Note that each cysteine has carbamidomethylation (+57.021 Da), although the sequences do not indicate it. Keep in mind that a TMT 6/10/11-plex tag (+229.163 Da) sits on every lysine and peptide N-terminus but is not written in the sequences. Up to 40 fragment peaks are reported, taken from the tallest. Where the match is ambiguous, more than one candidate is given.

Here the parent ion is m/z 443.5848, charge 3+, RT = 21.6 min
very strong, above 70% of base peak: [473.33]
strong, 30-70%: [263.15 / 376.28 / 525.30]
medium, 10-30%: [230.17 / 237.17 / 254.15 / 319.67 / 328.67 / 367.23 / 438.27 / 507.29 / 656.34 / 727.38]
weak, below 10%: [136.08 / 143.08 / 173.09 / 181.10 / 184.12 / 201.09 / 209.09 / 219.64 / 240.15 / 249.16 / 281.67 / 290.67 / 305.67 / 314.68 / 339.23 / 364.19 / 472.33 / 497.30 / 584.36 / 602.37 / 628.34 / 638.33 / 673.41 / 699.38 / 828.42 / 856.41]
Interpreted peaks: int. AE-CO 173.09, b1++ 184.12, int. AE 201.09, b2++ 219.64, intact tag 230.17, y2++ 237.17, b3-H2O++ 254.15, b3++ 263.15, b4-H2O++ 319.67, b4++ 328.67, a1 339.23, b5++ 364.19, b1 367.23, y1 376.28, b2 438.27, y2 473.33, a3 497.30, b3-H2O 507.29, b3 525.30, y3-H2O 584.36, y3 602.37, a4 628.34, b4-H2O 638.33, b4 656.34, y4 673.41, a5 699.38, b5 727.38, a6 828.42, b6 856.41
Proposed sequence: HASMAEPK
Match confidence: very strong
Other possibilities: n/a
Molecular formula: C52[13C]8H99N13[15N]2O16S | Bonds covered: 7 of 7 | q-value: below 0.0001 | Taxon: Mus musculus | Residues the ladder does not order: none

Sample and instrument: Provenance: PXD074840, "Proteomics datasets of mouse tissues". Biological source: Mus musculus. The sample: strain: C57BL/6N; sex: male and female mixed in TMT set. The peptides result from digestion with trypsin. The peptide ions were fragmented by HCD; the mass spectrometer was Orbitrap Exploris 240.